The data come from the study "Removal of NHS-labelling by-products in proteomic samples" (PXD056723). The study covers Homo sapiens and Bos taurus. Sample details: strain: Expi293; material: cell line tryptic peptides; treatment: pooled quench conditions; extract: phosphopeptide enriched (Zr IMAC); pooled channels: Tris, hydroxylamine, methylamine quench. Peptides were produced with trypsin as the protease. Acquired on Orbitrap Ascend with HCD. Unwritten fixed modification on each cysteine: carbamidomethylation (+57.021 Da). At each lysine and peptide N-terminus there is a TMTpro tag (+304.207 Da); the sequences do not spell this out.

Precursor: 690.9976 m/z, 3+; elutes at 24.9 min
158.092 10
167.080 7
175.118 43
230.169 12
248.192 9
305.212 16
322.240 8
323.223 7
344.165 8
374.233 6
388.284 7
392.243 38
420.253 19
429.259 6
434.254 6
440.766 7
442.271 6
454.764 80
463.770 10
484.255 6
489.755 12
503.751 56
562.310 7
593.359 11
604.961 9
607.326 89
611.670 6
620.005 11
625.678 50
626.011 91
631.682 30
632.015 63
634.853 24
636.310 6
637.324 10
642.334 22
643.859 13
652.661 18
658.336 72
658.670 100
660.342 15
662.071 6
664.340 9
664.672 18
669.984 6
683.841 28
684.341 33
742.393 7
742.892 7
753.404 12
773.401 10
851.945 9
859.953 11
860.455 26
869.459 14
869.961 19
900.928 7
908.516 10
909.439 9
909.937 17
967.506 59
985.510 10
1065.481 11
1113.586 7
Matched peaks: {"175.118": "y(1)", "607.326": "y(5)", "1065.481": "y(9)", "392.243": "b(1)", "420.253": "b(5)^2", "503.751": "b(6)^2", "158.092": "y(1)-17", "773.401": "y(7)-98", "967.506": "y(9)-98", "484.255": "y(9)-98^2", "908.516": "b(6)-98", "454.764": "b(6)-98^2", "683.841": "b(10)-98^2", "658.336": "precursor-98^3", "305.212": "whole tag", "658.670": "precursor-98^3 M+1", "684.341": "b(10)-98^2 M+1"}
Proposed peptide: SPPPRS[+79.9663]PPPS[+79.9663]PPTHR (prob. 90%)
Matched intensity: 50% | Bonds covered: 5 of 14 | Taxon: Homo sapiens | Neutral mass: 2069.971 Da